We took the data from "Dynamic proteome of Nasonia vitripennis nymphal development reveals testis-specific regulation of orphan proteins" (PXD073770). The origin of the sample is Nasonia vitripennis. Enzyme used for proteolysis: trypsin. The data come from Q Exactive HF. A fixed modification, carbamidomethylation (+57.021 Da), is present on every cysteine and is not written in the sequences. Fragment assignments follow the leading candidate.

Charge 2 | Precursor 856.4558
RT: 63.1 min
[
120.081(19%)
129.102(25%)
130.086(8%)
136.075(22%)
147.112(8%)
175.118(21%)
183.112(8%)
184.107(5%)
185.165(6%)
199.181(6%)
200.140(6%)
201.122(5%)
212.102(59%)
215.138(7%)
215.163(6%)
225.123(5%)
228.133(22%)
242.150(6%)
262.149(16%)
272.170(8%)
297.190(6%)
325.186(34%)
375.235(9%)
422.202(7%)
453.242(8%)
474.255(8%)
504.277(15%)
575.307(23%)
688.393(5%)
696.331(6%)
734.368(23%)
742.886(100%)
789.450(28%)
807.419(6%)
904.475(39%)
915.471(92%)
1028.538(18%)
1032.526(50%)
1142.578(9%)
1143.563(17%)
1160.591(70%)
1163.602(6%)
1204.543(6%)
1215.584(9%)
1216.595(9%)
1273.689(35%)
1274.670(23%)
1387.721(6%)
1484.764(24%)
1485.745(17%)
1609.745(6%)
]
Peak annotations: 175.118 [y1], 262.149 [y2], 375.235 [y3], 504.277 [y4], 575.307 [y5], 688.393 [y6], 789.450 [y7], 904.475 [y8], 1032.526 [y9], 1160.591 [y10], 1273.689 [y11], 1387.721 [y12], 1484.764 [y13], 742.886 [y13(2+)], 228.133 [b2], 325.186 [b3], 1142.578 [y10-H2O], 1143.563 [y10-NH3], 734.368 [y13-NH3(2+)], 422.202 [b4-NH3], 200.140 [a2], 297.190 [a3], 183.112 [internal-IS-H2O], 184.107 [internal-NP-CO], 201.122 [internal-IS], 212.102 [internal-NP], 215.138 [internal-TL], 242.150 [internal-IQ], 453.242 [internal-PNIQ], 696.331 [internal-PNIQQD]
Candidate sequences: {"LNPNIQQDTLAEISR": "secure"}
Modified residues: none
Elemental formula: C72H122N22O26
Monoisotopic mass: 1710.8901 Da
Bond coverage: 13 of 14
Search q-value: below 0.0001
Protein: Centrosomal protein of 78 kDa (A0A7M7H8A6)
Taxon: Nasonia vitripennis
Observed mass: 1710.897 Da
Order not fixed by the main ion series: L1-N2